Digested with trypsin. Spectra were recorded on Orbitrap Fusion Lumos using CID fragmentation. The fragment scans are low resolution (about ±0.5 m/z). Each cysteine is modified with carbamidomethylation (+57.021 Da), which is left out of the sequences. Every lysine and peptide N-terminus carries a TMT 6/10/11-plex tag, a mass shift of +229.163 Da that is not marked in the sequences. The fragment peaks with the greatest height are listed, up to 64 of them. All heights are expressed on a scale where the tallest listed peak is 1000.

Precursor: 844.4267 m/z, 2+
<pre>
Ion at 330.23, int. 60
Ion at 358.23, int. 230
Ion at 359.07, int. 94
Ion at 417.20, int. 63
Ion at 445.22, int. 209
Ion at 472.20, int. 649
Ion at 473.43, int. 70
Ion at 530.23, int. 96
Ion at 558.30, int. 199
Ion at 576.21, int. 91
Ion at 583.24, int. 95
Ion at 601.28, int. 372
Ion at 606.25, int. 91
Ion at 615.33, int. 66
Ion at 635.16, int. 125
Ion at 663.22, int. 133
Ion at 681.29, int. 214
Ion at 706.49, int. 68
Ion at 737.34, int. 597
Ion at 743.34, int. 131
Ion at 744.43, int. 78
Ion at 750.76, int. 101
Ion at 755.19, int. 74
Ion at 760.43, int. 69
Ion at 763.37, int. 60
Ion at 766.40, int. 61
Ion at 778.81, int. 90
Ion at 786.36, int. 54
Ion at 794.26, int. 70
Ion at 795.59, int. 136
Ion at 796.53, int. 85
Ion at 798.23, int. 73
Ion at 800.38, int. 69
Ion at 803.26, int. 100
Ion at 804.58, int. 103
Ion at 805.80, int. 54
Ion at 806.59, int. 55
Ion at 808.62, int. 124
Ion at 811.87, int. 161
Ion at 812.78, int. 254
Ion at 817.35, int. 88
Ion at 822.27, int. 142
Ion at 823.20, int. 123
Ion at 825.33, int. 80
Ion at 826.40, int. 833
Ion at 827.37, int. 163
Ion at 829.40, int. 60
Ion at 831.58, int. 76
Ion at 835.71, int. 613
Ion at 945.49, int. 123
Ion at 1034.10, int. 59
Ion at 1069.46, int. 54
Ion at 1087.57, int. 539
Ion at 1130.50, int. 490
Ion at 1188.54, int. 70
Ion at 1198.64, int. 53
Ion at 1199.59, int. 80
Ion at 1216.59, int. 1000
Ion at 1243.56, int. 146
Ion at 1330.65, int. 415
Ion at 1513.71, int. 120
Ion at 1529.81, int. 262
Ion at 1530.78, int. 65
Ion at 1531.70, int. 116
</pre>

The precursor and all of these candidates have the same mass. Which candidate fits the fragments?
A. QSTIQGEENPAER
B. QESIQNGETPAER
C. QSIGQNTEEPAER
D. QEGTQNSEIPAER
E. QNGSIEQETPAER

Best fit: C
Count of matched b and y ions: 7 for A, 6 for B, 15 for C, 6 for D and 5 for E.

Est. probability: 0.99
Peaks accounted for:
m/z 330.23: a1
m/z 358.23: b1
m/z 417.20: a2
m/z 445.22: b2
m/z 472.20: y4
m/z 530.23: a3
m/z 558.30: b3
m/z 583.24: y5-H2O
m/z 601.28: y5
m/z 615.33: b4
m/z 743.34: b5
m/z 744.43: b5 13C
m/z 829.40: a6
m/z 835.71: precursor-H2O^2+
m/z 945.49: y8
m/z 1069.46: b8-H2O
m/z 1087.57: b8
m/z 1130.50: y10
m/z 1188.54: a9
m/z 1198.64: b9-H2O
m/z 1199.59: b9-NH3
m/z 1216.59: b9
m/z 1243.56: y11
m/z 1330.65: y12
m/z 1513.71: b12